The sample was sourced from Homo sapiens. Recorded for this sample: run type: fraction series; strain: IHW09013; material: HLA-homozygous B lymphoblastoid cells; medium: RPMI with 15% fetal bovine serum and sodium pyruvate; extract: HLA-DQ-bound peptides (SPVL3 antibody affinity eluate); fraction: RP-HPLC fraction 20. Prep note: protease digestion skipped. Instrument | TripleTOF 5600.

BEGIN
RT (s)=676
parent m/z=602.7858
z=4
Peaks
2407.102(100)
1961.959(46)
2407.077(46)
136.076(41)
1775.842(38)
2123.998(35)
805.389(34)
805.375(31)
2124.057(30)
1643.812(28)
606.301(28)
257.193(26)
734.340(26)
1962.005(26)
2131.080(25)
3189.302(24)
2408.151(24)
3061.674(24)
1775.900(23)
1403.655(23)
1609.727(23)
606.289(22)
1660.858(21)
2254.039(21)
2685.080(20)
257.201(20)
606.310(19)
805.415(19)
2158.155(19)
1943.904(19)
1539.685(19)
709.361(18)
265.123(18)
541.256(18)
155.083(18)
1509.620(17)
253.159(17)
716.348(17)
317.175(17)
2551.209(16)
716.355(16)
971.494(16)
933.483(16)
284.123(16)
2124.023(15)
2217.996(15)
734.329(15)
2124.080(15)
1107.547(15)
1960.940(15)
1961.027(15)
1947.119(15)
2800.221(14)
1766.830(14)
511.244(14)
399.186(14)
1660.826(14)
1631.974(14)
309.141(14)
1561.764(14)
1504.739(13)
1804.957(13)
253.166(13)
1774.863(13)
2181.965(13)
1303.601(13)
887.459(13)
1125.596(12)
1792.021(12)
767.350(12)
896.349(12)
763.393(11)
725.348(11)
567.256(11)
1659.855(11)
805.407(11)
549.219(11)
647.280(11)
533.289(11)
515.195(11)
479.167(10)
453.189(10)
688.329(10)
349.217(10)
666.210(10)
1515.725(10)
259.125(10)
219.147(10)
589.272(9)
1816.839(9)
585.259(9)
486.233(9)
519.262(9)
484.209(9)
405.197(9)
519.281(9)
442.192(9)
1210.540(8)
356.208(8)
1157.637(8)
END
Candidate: GPEYWDQETRNVKAQSQTDR
Certainty: fairly high
Elemental formula: C101H154N32O37
Bonds covered: 10 of 19
Taxon: Homo sapiens
Precursor neutral mass: 2407.114 Da
Peak assignments:
y4+	519.262
y5+	606.289
y6+	734.340
y7+	805.375
y8+	933.483
y14+	1660.826
y15+	1775.842
y16+	1961.959
y18+	2254.039
b2+	155.083
b3+	284.123
y5-NH3+	589.272
y6-H2O+	716.348
y13-NH3+	1515.725
y14-NH3+	1643.812
y16-H2O+	1943.904
Y immonium	136.076